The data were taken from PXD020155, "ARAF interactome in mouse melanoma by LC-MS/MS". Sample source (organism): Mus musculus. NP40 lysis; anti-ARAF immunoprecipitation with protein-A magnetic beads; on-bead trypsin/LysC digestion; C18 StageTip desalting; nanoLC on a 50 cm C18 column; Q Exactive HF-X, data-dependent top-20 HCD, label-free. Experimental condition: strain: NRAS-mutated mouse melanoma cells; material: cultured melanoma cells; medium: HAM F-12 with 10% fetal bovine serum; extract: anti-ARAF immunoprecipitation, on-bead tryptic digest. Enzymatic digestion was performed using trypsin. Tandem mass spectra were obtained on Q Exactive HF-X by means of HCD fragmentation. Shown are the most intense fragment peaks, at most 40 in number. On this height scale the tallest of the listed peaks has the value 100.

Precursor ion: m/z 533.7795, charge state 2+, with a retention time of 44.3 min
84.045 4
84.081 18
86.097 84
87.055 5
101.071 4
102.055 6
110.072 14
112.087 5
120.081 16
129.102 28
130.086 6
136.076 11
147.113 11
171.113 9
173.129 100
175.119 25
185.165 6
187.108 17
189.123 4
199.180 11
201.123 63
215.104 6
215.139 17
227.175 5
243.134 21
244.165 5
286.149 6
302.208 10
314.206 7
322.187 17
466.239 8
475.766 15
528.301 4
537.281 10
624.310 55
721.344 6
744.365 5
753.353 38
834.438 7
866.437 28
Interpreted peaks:
m/z 175.119: y1
m/z 466.239: y3
m/z 537.281: y4
m/z 624.310: y5
m/z 753.353: y6
m/z 866.437: y7
m/z 201.123: b2
m/z 314.206: b3
m/z 286.149: y2-NH3
m/z 173.129: a2
m/z 199.180: int. LL-CO
m/z 215.139: int. LE-CO
m/z 227.175: int. LL
m/z 243.134: int. LE
m/z 84.045: immonium E-H2O
m/z 86.097: immonium L/I
m/z 101.071: immonium Q
m/z 102.055: immonium E
m/z 112.087: immonium R-NH3
m/z 136.076: immonium Y
Rank 1: SLLESAYQR - firm, 99%
Modifications: none; Theoretical neutral mass: 1065.5455 Da; Precursor error: -1.0 ppm; Backbone bonds with an ion: 6 of 8; Protein match: Paired amphipathic helix protein Sin3a (Sin3a, Q60520); Residues: 1045-1053; Protein's organism: Mus musculus; Precursor neutral mass: 1065.544 Da; Order not shown by the fragments: S1-L2, Y7-Q8